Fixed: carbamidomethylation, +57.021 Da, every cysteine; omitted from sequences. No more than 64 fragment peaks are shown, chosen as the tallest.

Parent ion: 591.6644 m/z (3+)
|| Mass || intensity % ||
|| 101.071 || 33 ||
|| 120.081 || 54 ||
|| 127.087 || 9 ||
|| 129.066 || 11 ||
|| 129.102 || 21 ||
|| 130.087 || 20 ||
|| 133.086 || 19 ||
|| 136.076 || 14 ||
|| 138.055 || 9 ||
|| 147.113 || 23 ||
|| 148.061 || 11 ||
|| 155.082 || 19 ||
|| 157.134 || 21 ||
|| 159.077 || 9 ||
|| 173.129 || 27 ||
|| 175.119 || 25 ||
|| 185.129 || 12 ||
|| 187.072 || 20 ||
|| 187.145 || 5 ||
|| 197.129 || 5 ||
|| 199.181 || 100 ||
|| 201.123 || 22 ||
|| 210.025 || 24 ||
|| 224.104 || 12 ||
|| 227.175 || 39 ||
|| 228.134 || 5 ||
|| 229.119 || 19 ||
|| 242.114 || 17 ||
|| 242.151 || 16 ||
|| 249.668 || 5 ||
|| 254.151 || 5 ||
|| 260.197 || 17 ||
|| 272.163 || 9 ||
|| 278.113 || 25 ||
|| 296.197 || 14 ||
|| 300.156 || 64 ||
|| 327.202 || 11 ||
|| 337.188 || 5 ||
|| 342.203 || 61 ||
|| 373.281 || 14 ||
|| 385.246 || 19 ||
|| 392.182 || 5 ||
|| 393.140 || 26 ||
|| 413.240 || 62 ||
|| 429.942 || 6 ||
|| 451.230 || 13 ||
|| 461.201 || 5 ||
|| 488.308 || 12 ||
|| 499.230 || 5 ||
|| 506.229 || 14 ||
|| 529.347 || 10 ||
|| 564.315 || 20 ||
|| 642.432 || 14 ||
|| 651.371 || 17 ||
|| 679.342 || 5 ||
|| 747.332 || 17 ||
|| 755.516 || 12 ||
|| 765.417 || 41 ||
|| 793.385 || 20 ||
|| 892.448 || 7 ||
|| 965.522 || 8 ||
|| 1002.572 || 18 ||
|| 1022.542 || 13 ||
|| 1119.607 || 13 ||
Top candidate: LIDAIQPGSINYDLLK
Confidence: 99%
Other contenders: n/a
Calculated monoisotopic mass: 1771.9720 Da; Precursor mass error: -0.4 ppm; Intensity explained: 52%; Backbone bonds with an ion: 11 of 15; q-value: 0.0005; Protein: Plastin-2 (Lcp1, Q61233); Location: 555-570; Specificity: one end was not made by the enzyme; Order not shown by the fragments: I5-Q6, P7-G8, S9-I10
Explained peaks: Imm-Q (101.071) | y1-18 (129.102) | y1-17 (130.087) | Imm-Y (136.076) | y1 (147.113) | y3^2 (187.145) | a2 (199.181) | int. PGS-18 (224.104) | b2 (227.175) | int. PGS (242.114) | y2 (260.197) | int. IDA (300.156) | b3 (342.203) | y3 (373.281) | a4 (385.246) | int. YDL (392.182) | int. NYD (393.140) | b4 (413.240) | y4 (488.308) | y5 (651.371) | y6 (765.417) | y8 (965.522) | y10 (1119.607)

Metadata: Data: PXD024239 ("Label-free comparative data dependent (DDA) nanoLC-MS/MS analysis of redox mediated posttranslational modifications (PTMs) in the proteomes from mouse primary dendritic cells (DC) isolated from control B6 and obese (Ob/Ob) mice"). The sample was prepared from Mus musculus. Proteins were proteolysed with trypsin. Measured on Q Exactive HF.